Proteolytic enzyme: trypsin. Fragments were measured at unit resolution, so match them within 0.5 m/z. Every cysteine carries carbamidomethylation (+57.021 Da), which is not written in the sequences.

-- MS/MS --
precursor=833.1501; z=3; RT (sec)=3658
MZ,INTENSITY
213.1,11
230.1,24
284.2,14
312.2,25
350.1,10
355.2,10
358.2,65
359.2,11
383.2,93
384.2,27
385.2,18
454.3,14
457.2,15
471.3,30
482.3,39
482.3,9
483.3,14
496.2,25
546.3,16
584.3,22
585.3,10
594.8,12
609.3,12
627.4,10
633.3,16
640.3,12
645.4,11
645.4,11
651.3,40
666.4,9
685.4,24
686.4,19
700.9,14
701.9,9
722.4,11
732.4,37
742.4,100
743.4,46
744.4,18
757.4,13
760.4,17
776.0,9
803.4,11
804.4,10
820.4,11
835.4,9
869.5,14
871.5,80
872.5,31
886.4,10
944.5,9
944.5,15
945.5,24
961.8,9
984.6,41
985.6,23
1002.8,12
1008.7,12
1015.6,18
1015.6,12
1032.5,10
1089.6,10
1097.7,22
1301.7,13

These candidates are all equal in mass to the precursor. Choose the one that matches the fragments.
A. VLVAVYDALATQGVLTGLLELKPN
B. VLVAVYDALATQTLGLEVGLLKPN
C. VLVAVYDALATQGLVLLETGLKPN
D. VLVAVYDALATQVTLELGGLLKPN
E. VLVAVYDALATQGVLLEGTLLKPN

E
Matched b and y ions per candidate: 18 for A, 16 for B, 18 for C, 17 for D and 21 for E.

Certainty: 99%
Annotated peaks: 213.1 b2 or y2-NH3 | 230.1 y2 | 284.2 a3 | 312.2 b3 | 355.2 a4 | 358.2 y3 | 359.2 y3 isotope | 383.2 b4 | 384.2 b4 isotope | 454.3 a5 or y4-NH3 | 471.3 y4 | 482.3 b5 | 584.3 y5 | 585.3 y5 isotope | 627.4 y12++ or b6-H2O | 645.4 b6 | 651.3 b13++ | 685.4 y6 | 700.9 b14++ | 732.4 a7 | 742.4 y7 | 743.4 y7 isotope | 757.4 b15++ | 760.4 b7 | 803.4 a8 | 869.5 y17++ or b17-H2O++ | 871.5 y8 | 872.5 y8 isotope | 944.5 b9 | 984.6 y9 | 985.6 y9 isotope | 1008.7 y19++ | 1015.6 b10 | 1097.7 y10 | 1301.7 b13